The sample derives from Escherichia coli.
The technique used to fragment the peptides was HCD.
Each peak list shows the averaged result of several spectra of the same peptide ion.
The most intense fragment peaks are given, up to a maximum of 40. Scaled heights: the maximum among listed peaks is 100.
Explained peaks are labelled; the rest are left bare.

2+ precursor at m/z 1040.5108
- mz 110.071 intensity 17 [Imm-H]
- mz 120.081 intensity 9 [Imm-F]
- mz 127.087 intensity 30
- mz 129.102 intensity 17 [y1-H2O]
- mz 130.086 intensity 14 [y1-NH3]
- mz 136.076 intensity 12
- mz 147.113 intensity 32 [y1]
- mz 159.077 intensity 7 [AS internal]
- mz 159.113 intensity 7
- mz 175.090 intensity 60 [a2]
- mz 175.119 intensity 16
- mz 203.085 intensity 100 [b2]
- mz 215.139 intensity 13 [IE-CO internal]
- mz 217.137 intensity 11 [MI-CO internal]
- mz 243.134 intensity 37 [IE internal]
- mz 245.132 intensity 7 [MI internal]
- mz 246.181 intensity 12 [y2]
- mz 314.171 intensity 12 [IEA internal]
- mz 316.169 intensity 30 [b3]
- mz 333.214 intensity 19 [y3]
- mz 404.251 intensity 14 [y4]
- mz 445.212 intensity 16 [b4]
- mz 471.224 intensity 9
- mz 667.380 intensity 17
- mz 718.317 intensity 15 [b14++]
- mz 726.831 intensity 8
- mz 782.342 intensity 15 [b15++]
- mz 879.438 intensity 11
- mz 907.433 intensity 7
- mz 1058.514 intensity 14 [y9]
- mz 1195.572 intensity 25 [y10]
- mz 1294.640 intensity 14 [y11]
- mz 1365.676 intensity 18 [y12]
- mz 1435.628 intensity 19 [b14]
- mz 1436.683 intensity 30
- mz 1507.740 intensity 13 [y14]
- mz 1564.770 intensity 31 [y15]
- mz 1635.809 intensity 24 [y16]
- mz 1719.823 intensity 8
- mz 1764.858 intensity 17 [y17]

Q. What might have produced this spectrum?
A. AMIEAGAAAVHFEDQLASVK with a sodium ion in place of a proton (+21.982 Da) (unlocalised)
Confidence: secure

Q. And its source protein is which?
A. Isocitrate lyase (aceA, P0A9G6), residues 174 to 193.